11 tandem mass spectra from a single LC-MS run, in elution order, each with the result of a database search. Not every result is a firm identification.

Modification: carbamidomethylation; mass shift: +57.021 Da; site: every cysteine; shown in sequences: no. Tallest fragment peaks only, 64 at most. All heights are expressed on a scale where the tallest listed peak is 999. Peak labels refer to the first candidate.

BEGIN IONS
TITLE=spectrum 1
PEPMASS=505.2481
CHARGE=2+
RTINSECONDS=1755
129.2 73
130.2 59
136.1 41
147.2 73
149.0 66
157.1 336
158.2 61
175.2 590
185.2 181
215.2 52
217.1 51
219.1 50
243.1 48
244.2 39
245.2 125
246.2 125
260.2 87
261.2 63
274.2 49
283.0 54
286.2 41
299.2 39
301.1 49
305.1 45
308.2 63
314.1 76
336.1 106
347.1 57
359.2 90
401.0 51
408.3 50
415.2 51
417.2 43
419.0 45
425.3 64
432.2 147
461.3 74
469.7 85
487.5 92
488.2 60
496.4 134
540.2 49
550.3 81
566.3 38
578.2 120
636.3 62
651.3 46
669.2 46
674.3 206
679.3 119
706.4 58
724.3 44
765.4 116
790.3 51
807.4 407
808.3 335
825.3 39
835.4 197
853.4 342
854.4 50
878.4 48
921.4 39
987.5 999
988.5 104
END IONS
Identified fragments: 175.2: y1; 432.2: y3; 674.3: y5; 469.7: y7++; 185.2: b2; 336.1: b3; 578.2: b5; 706.4: b6; 835.4: b7; 286.2: y2-H2O; 415.2: y3-NH3; 921.4: y7-NH3; 157.1: a2; 308.2: a3; 550.3: a5; 807.4: a7 or y6-H2O; 496.4: prec-H2O++
Candidate: ALELEQER + a sodium ion in place of a proton (+21.982 Da) (site open) [90%]
Protein: Moesin (MSN, P26038)
Precursor neutral mass: 1008.482 Da

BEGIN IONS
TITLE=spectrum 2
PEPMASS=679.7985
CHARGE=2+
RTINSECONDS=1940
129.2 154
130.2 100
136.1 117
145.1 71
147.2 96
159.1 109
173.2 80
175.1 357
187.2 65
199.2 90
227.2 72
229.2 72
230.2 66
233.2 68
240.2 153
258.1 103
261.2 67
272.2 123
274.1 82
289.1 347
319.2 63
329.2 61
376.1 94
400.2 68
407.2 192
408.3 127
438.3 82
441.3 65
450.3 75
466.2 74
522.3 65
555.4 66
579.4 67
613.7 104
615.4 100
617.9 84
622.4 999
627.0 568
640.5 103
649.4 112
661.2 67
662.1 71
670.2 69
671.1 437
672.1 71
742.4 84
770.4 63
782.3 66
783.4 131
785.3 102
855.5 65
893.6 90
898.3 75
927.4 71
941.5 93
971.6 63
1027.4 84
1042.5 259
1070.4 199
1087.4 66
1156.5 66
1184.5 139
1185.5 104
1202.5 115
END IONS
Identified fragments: 175.1: y1; 289.1: y2; 893.6: y8; 622.4: y11++; 187.2: b2; 466.2: b4; 579.4: b5; 742.4: b6; 941.5: b9; 1070.4: b10; 1184.5: b11; 272.2: y2-NH3; 400.2: y3-H2O; 1027.4: y9-NH3; 159.1: a2; 785.3: a7; 1156.5: a11; 438.3: a4 or y8-H2O++; 671.1: prec-H2O++; 136.1: imm. Y; 1185.5: b11 iso1
Candidate: DAQELYAAGENR + a sodium ion in place of a proton (+21.982 Da) (site open) [75%]
Precursor neutral mass: 1357.582 Da

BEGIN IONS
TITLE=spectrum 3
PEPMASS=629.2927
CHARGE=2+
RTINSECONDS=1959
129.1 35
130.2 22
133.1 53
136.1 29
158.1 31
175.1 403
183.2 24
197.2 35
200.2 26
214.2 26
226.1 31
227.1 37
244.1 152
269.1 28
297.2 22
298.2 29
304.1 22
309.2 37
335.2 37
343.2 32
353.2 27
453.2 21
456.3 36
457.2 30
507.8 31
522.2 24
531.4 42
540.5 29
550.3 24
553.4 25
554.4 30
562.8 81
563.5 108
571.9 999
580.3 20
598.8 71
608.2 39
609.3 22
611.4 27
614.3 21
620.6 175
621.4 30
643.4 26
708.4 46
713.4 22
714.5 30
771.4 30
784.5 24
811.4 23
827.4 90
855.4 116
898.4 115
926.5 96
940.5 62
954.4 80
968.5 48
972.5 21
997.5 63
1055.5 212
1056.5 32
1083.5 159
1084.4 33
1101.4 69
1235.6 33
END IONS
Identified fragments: no assignments
Candidate: none found
Precursor neutral mass: 1256.571 Da

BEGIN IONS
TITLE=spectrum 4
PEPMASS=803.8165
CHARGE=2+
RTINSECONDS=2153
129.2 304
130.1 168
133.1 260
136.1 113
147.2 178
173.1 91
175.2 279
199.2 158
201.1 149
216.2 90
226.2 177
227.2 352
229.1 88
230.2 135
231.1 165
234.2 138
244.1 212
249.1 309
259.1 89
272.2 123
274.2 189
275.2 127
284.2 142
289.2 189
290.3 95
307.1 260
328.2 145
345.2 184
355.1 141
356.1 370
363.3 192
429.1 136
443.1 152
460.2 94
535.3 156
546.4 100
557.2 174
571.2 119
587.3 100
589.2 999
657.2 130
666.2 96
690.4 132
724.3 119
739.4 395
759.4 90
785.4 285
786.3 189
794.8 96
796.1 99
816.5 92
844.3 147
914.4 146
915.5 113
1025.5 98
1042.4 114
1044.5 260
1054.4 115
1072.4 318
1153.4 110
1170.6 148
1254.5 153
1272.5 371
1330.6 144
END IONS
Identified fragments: 147.2: y1; 307.1: y2; 535.3: y4; 785.4: y6; 914.4: y7; 1042.4: y8; 1170.6: y9; 1330.6: y10; 739.4: y11++; 1072.4: b8; 129.2: y1-H2O; 289.2: y2-H2O; 1025.5: y8-NH3; 1153.4: y9-NH3; 259.1: b2-H2O; 1054.4: b8-H2O; 249.1: a2; 794.8: prec-H2O++
Candidate: EFCQQEVEPMCK, carrying a sodium ion in place of a proton (+21.982 Da) at an undetermined site [90%]
Protein: Ubiquitin thioesterase OTUB1 (OTUB1, Q96FW1)
Precursor neutral mass: 1605.618 Da

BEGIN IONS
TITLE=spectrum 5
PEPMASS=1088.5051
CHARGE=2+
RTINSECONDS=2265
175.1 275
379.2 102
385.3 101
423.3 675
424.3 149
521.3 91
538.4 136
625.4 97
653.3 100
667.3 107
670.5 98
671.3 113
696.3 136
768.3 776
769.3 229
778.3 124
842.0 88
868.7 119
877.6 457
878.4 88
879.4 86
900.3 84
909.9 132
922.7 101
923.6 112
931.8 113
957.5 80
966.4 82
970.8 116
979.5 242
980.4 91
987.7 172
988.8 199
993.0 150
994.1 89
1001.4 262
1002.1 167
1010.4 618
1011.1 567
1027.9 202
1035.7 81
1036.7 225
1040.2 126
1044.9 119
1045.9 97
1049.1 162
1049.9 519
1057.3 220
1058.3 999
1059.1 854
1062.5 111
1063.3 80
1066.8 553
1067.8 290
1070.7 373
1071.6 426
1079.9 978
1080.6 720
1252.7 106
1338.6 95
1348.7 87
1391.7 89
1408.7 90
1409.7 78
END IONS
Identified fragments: 175.1: y1; 423.3: y3; 538.4: y4; 667.3: y5; 1408.7: y11; 653.3: b6; 768.3: b7; 1010.4: b9; 778.3: y6-H2O; 1391.7: y11-NH3; 1079.9: prec-H2O++; 769.3: b7 iso1; 1409.7: y11 iso1
Candidate: KGESQTDIEITREEDFTR with a sodium ion in place of a proton (+21.982 Da) (unlocalised) [40%]
Precursor neutral mass: 2174.996 Da

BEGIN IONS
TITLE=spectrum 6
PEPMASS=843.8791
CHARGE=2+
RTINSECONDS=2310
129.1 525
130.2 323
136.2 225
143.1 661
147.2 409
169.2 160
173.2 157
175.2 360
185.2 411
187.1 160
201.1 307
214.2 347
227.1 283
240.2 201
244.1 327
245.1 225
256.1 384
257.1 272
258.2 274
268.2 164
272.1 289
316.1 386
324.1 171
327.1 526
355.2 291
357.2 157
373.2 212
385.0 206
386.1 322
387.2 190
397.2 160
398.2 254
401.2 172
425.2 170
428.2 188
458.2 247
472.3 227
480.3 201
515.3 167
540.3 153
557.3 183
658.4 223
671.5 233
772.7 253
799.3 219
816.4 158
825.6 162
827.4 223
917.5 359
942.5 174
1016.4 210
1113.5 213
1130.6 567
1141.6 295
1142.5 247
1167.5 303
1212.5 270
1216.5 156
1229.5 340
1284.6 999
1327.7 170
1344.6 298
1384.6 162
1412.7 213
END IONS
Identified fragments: 147.2: y1; 540.3: y4; 816.4: y6; 917.5: y7; 1016.4: y8; 1130.6: y9; 1229.5: y10; 1344.6: y11; 143.1: b2; 214.2: b3; 458.2: b5; 557.3: b6; 1284.6: b12; 1412.7: b13; 129.1: y1-H2O; 258.2: y2-NH3; 1113.5: y9-NH3; 1212.5: y10-NH3; 1384.6: a13; 799.3: y6-NH3 or y14-H2O++
Candidate: AAAEDVNVTFEDQQK with a sodium ion in place of a proton (+21.982 Da); the site is not settled [90%]
Protein: Prefoldin subunit 4 (PFDN4, Q9NQP4)
Precursor neutral mass: 1685.744 Da

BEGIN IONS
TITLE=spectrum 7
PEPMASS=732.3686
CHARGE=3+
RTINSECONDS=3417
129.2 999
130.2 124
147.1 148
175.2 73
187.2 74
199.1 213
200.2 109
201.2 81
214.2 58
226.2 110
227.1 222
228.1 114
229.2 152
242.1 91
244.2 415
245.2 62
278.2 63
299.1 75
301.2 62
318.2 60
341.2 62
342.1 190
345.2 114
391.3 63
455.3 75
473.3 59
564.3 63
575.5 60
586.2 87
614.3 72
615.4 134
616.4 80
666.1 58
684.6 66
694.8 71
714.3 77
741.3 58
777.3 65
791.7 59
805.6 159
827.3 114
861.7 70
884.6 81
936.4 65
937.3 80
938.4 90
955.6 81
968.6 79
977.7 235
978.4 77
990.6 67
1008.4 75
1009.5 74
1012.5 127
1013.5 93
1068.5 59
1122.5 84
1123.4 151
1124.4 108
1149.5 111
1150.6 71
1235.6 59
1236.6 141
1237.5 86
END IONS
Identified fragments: 147.1: y1; 244.2: y2; 345.2: y3; 473.3: y4; 586.2: y5; 990.6: y9; 564.3: y10++; 884.6: y15++; 977.7: y17++; 694.8: y18+++; 242.1: b2; 299.1: b3; 827.3: b7; 1068.5: b9; 805.6: b14++; 129.2: y1-H2O; 226.2: y2-H2O; 227.1: y2-NH3; 455.3: y4-H2O; 214.2: a2
Candidate: LKGEMMDLQHGSLFLQTPK, carrying a sodium ion in place of a proton (+21.982 Da) at an undetermined site [90%]
Protein: L-lactate dehydrogenase B chain (LDHB, P07195)
Precursor neutral mass: 2194.084 Da

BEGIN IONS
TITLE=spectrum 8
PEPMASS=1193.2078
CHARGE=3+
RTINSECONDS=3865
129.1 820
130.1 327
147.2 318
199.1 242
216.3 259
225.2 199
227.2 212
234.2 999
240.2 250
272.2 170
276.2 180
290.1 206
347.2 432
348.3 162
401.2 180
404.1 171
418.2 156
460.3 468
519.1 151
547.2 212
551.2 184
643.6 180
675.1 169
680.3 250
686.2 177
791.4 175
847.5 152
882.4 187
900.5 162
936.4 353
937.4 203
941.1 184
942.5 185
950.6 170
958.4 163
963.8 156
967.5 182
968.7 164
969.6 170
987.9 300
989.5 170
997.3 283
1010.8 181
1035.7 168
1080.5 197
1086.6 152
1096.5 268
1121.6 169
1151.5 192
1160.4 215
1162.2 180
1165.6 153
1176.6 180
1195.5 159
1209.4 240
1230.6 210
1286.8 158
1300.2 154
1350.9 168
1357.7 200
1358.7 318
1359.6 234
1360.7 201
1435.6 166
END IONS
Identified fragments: no assignments
Candidate: no reliable match
Precursor neutral mass: 3576.602 Da

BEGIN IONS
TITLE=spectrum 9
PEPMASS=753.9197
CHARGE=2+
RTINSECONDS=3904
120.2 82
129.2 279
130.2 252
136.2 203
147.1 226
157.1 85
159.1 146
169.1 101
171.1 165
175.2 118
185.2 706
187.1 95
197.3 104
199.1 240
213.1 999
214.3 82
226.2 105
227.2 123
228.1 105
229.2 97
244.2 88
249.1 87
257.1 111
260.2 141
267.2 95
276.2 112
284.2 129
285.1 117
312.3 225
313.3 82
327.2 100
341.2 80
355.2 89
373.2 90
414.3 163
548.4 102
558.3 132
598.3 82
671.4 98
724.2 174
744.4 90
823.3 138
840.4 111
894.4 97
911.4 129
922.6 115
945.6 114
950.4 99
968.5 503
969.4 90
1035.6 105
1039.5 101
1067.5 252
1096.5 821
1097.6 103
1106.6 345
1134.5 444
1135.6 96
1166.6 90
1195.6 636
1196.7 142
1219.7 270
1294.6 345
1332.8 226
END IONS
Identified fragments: 147.1: y1; 260.2: y2; 373.2: y3; 911.4: y8; 968.5: y9; 1039.5: y10; 1096.5: y11; 1195.6: y12; 598.3: y12++; 1294.6: y13; 213.1: b2; 312.3: b3; 1134.5: b12; 355.2: y3-H2O; 950.4: y9-H2O; 185.2: a2; 284.2: a3; 1106.6: a12; 969.4: y9 iso1; 1097.6: y11 iso1; 1135.6: b12 iso1; 1196.7: y12 iso1
Candidate: VLVVGAGGIGCELLK plus a sodium ion in place of a proton (+21.982 Da), site not determined [90%]
Protein: SUMO-activating enzyme subunit 2 (UBA2, Q9UBT2)
Precursor neutral mass: 1505.825 Da

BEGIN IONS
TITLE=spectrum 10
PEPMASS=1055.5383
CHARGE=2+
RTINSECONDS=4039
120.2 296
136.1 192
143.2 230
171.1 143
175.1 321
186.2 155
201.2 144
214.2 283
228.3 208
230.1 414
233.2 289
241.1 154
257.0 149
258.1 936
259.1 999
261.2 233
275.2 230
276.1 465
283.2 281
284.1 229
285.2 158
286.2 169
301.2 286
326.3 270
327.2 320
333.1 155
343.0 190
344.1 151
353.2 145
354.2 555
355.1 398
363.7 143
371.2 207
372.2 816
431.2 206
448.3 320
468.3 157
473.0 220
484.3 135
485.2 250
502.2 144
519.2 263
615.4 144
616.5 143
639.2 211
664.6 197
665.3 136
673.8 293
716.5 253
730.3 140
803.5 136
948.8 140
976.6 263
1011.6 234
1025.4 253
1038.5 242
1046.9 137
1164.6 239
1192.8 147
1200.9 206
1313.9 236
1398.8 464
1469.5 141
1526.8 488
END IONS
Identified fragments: 275.2: y2; 803.5: y6; 1313.9: y10; 1469.5: y12; 1526.8: y13; 214.2: b2; 258.1: y2-NH3; 186.2: a2; 283.2: a3; 120.2: imm. F; 136.1: imm. Y
Candidate: VNPCIGGVILFHETLYQK with a sodium ion in place of a proton (+21.982 Da); the site is not settled [40%]
Precursor neutral mass: 2109.062 Da

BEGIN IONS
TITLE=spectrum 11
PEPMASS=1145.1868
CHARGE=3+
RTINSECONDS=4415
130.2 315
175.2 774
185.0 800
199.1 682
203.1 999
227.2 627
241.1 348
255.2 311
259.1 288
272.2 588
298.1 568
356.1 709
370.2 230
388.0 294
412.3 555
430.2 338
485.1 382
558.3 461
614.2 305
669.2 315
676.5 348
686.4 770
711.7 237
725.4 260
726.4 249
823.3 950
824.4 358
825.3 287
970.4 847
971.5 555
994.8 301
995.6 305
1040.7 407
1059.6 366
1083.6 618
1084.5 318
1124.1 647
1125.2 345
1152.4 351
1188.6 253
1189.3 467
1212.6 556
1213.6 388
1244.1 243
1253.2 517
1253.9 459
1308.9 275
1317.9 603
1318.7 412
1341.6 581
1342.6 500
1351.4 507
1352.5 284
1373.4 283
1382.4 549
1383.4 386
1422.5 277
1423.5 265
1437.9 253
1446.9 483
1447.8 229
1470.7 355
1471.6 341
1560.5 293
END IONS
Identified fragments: 175.2: y1; 272.2: y2; 430.2: y4; 558.3: y5; 686.4: y6; 823.3: y7; 970.4: y8; 1083.6: y9; 1212.6: y10; 1341.6: y11; 994.8: y18++; 1059.6: y19++; 1124.1: y20++; 1188.6: y21++; 1253.2: y22++; 1317.9: y23++; 1382.4: y24++; 1446.9: y25++; 203.1: b2; 1244.1: y22-H2O++; 1308.9: y23-H2O++; 1373.4: y24-H2O++; 1437.9: y25-H2O++; 824.4: y7 iso1; 1084.5: y9 iso1; 1213.6: y10 iso1; 1342.6: y11 iso1
Candidate: TTIPEEEEEEEEAAGVVVEEELFHQQGTPR with a sodium ion in place of a proton (+21.982 Da); the site is not settled [90%]
Protein: Lamin-B1 (LMNB1, P20700)
Precursor neutral mass: 3432.539 Da

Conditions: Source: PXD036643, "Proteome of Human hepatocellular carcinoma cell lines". organism=Homo sapiens. The sample: run type: fraction series; strain: HCCLM3; material: cultured cells; health: hepatocellular carcinoma; medium: DMEM with 10% fetal bovine serum; extract: whole-cell lysate tryptic peptides, high-pH reversed-phase fractionated; fraction: 1. The protein sample was treated with trypsin for digestion. For these measurements the instrument was Q Exactive HF and fragmentation was done by HCD. Fragments were measured at unit resolution, so match them within 0.5 m/z.